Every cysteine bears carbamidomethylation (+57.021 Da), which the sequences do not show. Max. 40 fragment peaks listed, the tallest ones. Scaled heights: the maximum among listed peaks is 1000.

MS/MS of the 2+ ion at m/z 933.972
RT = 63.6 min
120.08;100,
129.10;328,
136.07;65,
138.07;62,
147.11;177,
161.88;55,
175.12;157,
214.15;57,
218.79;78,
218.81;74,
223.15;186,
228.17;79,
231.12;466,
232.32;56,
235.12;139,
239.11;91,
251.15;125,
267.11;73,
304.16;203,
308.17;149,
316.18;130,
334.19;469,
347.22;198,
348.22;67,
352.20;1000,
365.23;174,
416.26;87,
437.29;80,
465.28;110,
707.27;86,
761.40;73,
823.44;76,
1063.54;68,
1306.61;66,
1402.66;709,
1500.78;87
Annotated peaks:
* 175.12 = y1
* 304.16 = y2
* 707.27 = y5
* 1402.66 = y12
* 352.20 = b3
* 465.28 = b4
* 334.19 = b3-H2O
* 437.29 = a4
* 223.15 = HI-CO internal
* 239.11 = TH internal
* 251.15 = HI internal
Leading candidate: ITHIPTGIVVECQDER (prob. 0.90)
Modified residues: only the fixed ones; Share of listed intensity explained: 52%; Cleavages seen: 5 of 15; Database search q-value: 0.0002; Protein match: Peptide chain release factor 1 (prfA, B4EVR7); Protein's organism: Proteus mirabilis; Order taken from the database: I1-H3, P5-E11, C12-D14

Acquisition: Organisms in this study: Candida albicans and Proteus mirabilis HI4320. Recorded for this sample: strain: HI4320; medium: KBM cell culture medium; treatment: none (unconditioned medium); time: 5 h. The proteins were cleaved with trypsin. Acquisition was done on Q Exactive HF.